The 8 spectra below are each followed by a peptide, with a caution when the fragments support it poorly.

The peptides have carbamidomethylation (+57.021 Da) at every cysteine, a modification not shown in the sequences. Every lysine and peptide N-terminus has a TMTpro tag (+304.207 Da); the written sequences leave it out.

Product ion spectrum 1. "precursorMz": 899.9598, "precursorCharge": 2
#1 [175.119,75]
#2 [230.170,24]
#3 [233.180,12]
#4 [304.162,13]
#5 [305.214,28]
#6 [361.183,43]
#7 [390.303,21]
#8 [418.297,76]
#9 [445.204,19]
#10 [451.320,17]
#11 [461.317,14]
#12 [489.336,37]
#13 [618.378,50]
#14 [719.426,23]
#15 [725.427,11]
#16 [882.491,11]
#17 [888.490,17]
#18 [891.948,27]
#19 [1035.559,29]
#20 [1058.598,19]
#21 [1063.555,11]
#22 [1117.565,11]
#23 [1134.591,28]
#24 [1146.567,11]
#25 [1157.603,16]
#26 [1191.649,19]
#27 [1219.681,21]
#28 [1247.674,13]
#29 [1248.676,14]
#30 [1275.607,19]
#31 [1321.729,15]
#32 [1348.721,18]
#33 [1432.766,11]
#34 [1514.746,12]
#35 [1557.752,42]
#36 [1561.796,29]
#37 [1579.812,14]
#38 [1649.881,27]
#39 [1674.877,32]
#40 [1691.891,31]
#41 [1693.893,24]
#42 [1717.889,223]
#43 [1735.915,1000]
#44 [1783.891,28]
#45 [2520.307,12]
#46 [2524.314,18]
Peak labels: {"175.119": "y1 +R", "304.162": "y2 +E", "461.317": "b1 +R", "1063.555": "b5", "1134.591": "b6 +A", "1247.674": "b7 +I", "1348.721": "b8 +T", "1117.565": "b6-NH3", "725.427": "a3", "1035.559": "a5", "1219.681": "a7", "305.214": "tag ion", "1248.676": "b7 isotope"}
Proposed sequence: REYYFAITM[Oxidation]ER
Match confidence: probable
From protein: Succinate--CoA ligase [ADP-forming] subunit beta, mitochondrial (SUCLA2, A0A9F2QYR6)
Location: 169-179
Species: Python bivittatus
Observed mass: 1797.905 Da

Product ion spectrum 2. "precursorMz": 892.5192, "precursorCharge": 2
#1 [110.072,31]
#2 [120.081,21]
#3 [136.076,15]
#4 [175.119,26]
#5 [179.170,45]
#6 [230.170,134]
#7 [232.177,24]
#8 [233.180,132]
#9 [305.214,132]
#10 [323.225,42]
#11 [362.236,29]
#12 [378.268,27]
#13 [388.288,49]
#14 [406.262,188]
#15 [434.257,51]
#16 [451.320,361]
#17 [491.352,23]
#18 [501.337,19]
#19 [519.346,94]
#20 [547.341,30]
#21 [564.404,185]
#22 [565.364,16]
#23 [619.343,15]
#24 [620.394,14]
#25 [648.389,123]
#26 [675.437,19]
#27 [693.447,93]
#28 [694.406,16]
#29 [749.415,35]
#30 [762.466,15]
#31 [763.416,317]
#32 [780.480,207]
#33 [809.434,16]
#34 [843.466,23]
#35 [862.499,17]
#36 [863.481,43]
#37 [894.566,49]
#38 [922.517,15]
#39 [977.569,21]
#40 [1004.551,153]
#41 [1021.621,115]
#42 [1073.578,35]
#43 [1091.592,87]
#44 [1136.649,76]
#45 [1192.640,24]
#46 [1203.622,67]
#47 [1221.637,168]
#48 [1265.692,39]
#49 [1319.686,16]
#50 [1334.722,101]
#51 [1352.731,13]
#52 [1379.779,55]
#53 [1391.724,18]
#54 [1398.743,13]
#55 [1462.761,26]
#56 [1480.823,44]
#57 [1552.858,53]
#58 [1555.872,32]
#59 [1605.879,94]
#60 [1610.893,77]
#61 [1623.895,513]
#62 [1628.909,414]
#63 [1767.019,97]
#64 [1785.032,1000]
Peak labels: {"451.320": "y1 +K", "564.404": "y2 +L", "693.447": "y3 +E", "780.480": "y4 +S", "1021.621": "y6 +QL", "1136.649": "y7 +D", "1265.692": "y8 +E", "406.262": "b1 +T", "519.346": "b2 +L", "648.389": "b3 +E", "763.416": "b4 +D", "1004.551": "b6 +QL", "1091.592": "b7 +S", "675.437": "y3-H2O", "762.466": "y4-H2O", "501.337": "b2-H2O", "1073.578": "b7-H2O", "378.268": "a1", "491.352": "a2", "620.394": "a3", "305.214": "tag ion"}
Proposed sequence: TLEDQLSELK
Match confidence: possible
Other contenders: TLEDQLSEIK (possible)
The I/L forms fit the peaks equally well.
Observed mass: 1783.024 Da

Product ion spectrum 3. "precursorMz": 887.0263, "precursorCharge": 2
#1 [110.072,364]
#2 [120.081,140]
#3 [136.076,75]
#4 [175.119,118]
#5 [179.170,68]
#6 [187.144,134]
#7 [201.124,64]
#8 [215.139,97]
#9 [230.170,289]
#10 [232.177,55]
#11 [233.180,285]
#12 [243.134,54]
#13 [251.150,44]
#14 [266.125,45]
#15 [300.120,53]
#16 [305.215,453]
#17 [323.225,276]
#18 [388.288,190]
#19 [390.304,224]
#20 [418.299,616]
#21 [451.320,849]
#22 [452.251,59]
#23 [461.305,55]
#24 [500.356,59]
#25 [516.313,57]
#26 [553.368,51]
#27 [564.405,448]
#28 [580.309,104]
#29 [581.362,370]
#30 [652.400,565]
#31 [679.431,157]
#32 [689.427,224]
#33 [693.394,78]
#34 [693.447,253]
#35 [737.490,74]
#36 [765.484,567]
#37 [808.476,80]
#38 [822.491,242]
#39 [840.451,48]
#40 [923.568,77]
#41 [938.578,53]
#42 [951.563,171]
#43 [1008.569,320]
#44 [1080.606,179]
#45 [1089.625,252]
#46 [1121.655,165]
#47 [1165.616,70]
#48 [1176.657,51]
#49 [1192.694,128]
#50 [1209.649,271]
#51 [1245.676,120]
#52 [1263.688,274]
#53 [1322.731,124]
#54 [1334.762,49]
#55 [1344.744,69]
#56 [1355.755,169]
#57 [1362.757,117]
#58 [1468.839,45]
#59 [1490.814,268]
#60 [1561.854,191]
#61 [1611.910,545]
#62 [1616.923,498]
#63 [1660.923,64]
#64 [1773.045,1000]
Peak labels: {"451.320": "y1 +K", "564.405": "y2 +L", "693.447": "y3 +E", "822.491": "y4 +E", "1008.569": "y5 +W", "1121.655": "y6 +L", "1192.694": "y7 +A", "1355.755": "y8 +Y", "418.299": "b1 +L", "581.362": "b2 +Y", "652.400": "b3 +A", "765.484": "b4 +L", "951.563": "b5 +W", "1080.606": "b6 +E", "1209.649": "b7 +E", "1322.731": "b8 +L", "390.304": "a1", "553.368": "a2", "737.490": "a4", "923.568": "a5", "1773.045": "p", "215.139": "int. EL-CO", "243.134": "int. EL", "136.076": "immonium Y", "305.215": "tag ion"}
Proposed sequence: LYALWEELK
Match confidence: confident
From protein: Apovitellenin-1 (LOC103065830, A0A9F2R4I1)
Location: 96-104
Species: Python bivittatus
Observed mass: 1772.038 Da

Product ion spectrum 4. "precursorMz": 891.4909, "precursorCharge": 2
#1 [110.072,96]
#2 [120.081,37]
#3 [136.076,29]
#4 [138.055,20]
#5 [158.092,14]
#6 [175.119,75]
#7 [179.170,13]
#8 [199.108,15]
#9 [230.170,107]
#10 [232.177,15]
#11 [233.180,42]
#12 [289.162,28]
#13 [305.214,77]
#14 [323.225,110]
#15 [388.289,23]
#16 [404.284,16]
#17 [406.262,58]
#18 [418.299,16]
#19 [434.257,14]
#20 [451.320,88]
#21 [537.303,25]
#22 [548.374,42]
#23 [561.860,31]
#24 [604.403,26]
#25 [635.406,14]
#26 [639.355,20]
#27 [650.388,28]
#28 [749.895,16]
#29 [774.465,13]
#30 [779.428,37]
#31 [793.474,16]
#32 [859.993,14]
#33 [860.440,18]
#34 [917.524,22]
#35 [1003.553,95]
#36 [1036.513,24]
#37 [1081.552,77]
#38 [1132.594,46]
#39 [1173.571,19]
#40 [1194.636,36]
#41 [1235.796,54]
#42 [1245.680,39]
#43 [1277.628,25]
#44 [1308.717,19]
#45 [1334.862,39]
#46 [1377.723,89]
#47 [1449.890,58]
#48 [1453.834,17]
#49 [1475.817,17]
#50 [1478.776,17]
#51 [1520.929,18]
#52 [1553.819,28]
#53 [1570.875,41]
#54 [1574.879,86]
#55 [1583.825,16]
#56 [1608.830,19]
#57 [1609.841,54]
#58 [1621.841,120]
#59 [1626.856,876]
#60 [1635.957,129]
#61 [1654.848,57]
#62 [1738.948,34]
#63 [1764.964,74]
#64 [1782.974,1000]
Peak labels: {"175.119": "y1 +R", "1003.553": "y10", "1132.594": "y11 +E", "1245.680": "y12 +L", "406.262": "b1 +T", "537.303": "b2 +M", "650.388": "b3 +L", "779.428": "b4 +E", "1081.552": "b8", "1194.636": "b9 +L", "158.092": "y1-NH3", "305.214": "tag ion"}
Proposed sequence: TMLESSAGLIQTAR
Match confidence: probable
From protein: Talin-1 isoform X1 (TLN1, A0A9F2WIY9)
Location: 1621-1634
Species: Python bivittatus
Observed mass: 1780.967 Da

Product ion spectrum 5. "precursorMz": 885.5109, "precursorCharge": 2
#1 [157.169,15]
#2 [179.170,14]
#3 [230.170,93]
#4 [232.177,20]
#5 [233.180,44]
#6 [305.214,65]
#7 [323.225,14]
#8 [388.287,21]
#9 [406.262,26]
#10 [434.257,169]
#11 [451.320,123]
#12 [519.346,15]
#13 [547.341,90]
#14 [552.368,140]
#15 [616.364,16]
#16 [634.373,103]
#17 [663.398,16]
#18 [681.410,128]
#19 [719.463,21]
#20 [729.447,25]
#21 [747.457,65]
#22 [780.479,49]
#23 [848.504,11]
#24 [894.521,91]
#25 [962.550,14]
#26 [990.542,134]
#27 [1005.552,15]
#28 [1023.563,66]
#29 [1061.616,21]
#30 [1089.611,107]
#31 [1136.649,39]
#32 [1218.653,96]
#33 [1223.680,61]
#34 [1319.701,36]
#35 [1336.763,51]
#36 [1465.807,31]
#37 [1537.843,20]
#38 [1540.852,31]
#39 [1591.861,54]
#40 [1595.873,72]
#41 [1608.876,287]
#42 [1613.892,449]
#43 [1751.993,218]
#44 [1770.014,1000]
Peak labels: {"451.320": "y1 +K", "552.368": "y2 +T", "681.410": "y3 +E", "780.479": "y4 +V", "894.521": "y5 +N", "1023.563": "y6 +E", "1136.649": "y7 +L", "1223.680": "y8 +S", "1336.763": "y9 +L", "434.257": "b1 +E", "547.341": "b2 +L", "634.373": "b3 +S", "747.457": "b4 +L", "990.542": "b6 +EN", "1089.611": "b7 +V", "1218.653": "b8 +E", "1319.701": "b9 +T", "663.398": "y3-H2O", "1005.552": "y6-H2O", "616.364": "b3-H2O", "729.447": "b4-H2O", "406.262": "a1", "519.346": "a2", "719.463": "a4", "962.550": "a6", "1061.616": "a7", "1770.014": "p", "305.214": "tag ion"}
Proposed sequence: ELSLENVETK
Match confidence: confident
From protein: Apolipoprotein B-100 (APOB, A0A9F3QUS3)
Location: 289-298
Species: Python bivittatus
Observed mass: 1769.007 Da

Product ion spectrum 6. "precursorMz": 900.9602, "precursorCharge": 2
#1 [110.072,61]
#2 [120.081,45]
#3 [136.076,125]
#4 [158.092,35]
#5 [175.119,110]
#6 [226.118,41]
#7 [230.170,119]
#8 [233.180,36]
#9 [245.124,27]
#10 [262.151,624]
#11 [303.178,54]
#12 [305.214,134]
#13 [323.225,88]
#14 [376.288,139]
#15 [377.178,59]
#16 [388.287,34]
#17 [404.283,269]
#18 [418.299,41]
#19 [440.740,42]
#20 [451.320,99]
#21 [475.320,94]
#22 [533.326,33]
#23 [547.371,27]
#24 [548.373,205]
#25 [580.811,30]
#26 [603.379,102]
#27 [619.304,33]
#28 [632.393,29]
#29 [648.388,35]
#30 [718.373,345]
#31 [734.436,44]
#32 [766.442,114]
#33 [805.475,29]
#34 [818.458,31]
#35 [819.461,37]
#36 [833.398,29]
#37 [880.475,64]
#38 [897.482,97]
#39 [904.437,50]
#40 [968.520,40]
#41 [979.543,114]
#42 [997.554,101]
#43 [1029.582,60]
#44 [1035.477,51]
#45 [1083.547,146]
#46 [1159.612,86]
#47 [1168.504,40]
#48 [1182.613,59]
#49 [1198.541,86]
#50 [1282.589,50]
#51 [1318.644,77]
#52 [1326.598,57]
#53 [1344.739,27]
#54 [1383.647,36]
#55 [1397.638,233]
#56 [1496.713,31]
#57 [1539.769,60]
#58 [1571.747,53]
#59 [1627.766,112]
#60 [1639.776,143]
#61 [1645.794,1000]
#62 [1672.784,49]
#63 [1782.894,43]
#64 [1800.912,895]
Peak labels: {"175.119": "y1 +R", "262.151": "y2 +S", "377.178": "y3 +D", "619.304": "y5 +LE", "718.373": "y6 +V", "833.398": "y7 +D", "904.437": "y8 +A", "1035.477": "y9 +M", "1198.541": "y10 +Y", "1326.598": "y11 +Q", "1397.638": "y12 +A", "404.283": "b1 +V", "475.320": "b2 +A", "603.379": "b3 +Q", "766.442": "b4 +Y", "897.482": "b5 +M", "968.520": "b6 +A", "1083.547": "b7 +D", "1182.613": "b8 +V", "1539.769": "b11 +LED", "158.092": "y1-NH3", "245.124": "y2-NH3", "376.288": "a1", "1800.912": "p", "136.076": "immonium Y", "305.214": "tag ion"}
Proposed sequence: VAQYMADVLEDSR
Match confidence: confident
From protein: V-type proton ATPase subunit C (ATP6V1C1, A0A9F5IDV0)
Location: 72-84
Species: Python bivittatus
Observed mass: 1799.906 Da

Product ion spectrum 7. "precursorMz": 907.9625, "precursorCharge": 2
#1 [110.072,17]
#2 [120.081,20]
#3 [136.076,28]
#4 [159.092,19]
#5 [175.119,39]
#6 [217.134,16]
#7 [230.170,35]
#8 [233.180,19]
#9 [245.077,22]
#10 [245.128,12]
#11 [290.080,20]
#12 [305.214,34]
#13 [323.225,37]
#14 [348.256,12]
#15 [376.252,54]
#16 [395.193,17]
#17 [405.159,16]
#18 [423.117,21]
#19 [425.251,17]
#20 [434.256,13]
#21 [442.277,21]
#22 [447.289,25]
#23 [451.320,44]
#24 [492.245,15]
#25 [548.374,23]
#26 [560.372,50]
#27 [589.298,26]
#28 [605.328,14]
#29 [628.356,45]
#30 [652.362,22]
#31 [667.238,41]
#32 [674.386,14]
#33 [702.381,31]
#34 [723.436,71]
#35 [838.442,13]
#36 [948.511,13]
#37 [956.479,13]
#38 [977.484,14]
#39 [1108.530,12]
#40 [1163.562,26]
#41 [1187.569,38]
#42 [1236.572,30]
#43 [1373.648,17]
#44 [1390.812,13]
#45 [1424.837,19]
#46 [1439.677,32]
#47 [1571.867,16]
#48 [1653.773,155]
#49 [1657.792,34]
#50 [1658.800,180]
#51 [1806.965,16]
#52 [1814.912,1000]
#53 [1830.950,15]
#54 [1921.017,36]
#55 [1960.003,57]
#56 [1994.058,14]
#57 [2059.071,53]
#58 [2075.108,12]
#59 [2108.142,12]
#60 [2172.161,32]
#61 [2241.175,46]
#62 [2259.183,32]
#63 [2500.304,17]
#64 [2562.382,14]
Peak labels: {"175.119": "y1 +R", "442.277": "y4 +PGL", "628.356": "y5 +W", "977.484": "y8 +YGE", "1163.562": "y9 +W", "1439.677": "y11 +FE", "376.252": "b1 +A", "652.362": "b3 +FE", "838.442": "b4 +W", "1187.569": "b7 +YGE", "1373.648": "b8 +W", "425.251": "y4-NH3", "348.256": "a1", "1814.912": "p", "120.081": "immonium F", "136.076": "immonium Y", "159.092": "immonium W", "305.214": "tag ion"}
Proposed sequence: AFEWYGEWPGLR
Match confidence: probable
From protein: eEF1A lysine and N-terminal methyltransferase (METTL13, A0A9F2R1R5)
Location: 31-42
Species: Python bivittatus
Observed mass: 1813.910 Da

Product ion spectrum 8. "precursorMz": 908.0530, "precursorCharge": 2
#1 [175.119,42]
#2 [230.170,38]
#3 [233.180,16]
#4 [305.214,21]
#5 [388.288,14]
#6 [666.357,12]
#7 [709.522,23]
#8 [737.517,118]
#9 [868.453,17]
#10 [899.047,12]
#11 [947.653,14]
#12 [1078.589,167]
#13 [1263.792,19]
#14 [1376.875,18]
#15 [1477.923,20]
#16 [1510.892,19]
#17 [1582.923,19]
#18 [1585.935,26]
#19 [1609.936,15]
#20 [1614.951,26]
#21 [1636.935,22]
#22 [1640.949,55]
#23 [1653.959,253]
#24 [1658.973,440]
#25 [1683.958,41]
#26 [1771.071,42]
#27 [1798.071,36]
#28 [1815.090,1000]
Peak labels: {"175.119": "y1 +R", "666.357": "y6", "868.453": "y8 +TT", "1078.589": "y10 +PI", "737.517": "b1 +K", "947.653": "b3 +PI", "1263.792": "b7", "1376.875": "b8 +I", "1477.923": "b9 +T", "709.522": "a1", "899.047": "p-H2O 2+", "1815.090": "p", "305.214": "tag ion"}
Proposed sequence: KPITTGGITYR
Match confidence: confident
From protein: Four and a half LIM domains protein 2 (FHL2, A0A9F2R1F9)
Location: 167-177
Species: Python bivittatus
Observed mass: 1814.091 Da

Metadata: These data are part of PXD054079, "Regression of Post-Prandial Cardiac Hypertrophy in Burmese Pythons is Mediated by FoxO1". The sample was taken from Python bivittatus. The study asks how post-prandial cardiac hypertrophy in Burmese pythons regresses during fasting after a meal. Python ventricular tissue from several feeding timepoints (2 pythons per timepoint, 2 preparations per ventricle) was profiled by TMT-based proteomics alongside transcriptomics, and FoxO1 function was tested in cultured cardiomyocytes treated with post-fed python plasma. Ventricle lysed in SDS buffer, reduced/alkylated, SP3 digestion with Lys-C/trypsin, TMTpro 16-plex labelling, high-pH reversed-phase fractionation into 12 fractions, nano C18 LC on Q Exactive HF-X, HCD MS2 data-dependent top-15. The proteins were cleaved with trypsin. Instrument | Q Exactive HF-X. These are deconvoluted peaks, so an ion of higher charge, the precursor included, can appear at its 1+ m/z.